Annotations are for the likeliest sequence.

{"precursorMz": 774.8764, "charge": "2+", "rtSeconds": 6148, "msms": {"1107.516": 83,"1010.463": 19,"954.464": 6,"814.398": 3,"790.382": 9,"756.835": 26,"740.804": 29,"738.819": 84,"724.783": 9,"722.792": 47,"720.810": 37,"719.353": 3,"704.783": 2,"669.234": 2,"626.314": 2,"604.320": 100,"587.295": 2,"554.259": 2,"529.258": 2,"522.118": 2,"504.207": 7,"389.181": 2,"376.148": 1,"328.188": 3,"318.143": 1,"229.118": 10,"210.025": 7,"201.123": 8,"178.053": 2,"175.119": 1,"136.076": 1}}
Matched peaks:
175.119  y1 +R
604.320  y5
719.353  y6 +D
790.382  y7 +A
1010.463  y9 +GY
1107.516  y10 +P
554.259  y10++
229.118  b2 +DL
328.188  b3 +V
587.295  y5-NH3
201.123  a2
318.143  int PGY
389.181  int PGYA
504.207  int PGYAD
136.076  immonium Y
Ranking:
- DLVNPGYADPFNAR (99%)
Matched intensity: 49% | Source protein: Endonuclease/exonuclease/phosphatase domain-containing protein (CHLRE_17g733950v5, A0A2K3CR77)

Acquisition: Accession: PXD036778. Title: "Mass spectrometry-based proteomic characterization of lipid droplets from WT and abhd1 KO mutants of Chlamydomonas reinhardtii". The sample comes from Chlamydomonas reinhardtii. Conditions of this sample: material: isolated lipid droplets; treatment: nitrogen starvation; genotype: abhd1-1 knockout. Enzyme: trypsin. MS instrument: Q Exactive HF.